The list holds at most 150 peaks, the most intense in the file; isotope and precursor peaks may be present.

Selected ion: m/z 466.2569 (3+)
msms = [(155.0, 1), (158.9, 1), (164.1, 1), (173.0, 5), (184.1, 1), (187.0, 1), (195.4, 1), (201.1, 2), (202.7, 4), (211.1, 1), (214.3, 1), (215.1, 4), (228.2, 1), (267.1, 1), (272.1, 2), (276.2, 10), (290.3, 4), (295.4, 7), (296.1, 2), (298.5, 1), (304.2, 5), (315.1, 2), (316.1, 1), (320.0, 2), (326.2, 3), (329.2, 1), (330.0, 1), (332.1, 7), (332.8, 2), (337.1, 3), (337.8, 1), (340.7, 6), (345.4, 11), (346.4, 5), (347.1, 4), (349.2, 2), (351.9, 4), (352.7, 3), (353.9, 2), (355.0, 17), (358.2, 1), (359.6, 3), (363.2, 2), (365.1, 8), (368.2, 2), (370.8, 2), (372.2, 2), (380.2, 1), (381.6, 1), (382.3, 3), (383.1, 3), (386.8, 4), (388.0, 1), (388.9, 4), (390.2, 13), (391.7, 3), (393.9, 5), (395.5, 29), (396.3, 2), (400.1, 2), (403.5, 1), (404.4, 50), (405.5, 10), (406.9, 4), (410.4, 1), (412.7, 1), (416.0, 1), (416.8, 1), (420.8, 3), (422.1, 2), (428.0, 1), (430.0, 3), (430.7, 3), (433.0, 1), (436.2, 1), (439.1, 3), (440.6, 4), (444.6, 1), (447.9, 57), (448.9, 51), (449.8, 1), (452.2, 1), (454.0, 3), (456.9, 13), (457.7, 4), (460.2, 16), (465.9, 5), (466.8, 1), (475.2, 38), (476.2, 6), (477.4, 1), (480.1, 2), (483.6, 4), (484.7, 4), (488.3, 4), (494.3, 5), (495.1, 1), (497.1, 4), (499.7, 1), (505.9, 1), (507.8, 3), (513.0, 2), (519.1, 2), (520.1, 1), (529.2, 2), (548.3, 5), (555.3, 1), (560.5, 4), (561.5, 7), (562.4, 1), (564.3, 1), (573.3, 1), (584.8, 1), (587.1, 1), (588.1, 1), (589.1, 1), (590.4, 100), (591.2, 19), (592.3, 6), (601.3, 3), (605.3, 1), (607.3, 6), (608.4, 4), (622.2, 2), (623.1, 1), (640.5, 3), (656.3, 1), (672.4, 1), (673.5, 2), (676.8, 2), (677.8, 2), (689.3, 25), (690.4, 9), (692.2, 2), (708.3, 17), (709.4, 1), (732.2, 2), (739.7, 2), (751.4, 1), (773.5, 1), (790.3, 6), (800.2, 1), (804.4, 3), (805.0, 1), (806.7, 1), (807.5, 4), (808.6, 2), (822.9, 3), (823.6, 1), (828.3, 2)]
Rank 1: KVHELTVDAQTR
P(correct): 99%
Modifications: none
Precursor mass error: +1.3 ppm
Matched intensity: 43%
Neutral mass: 1395.749 Da
Order taken from the database: K1-E4, A9-Q10, T11-R12
Peaks accounted for: 590.4 (y5), 404.4 (b7^2), 475.2 (y4), 395.5 (y7^2 or b7-H2O^2), 689.3 (y6), 591.2 (y5 M+1), 708.3 (b6), 355.0 (b6^2), 460.2 (precursor-H2O^3), 345.4 (y6^2), 276.2 (y2), 607.3 (b5), 494.3 (b4), 347.1 (b3-H2O), 709.4 (b6 M+1), 495.1 (b4 M+1)

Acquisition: Species sampled: Cutibacterium granulosum DSM 20700. Cleavage enzyme: trypsin. Fragmentation by CID; spectra measured on Orbitrap Fusion Lumos. MS2 resolution: low (0.5 m/z tolerance).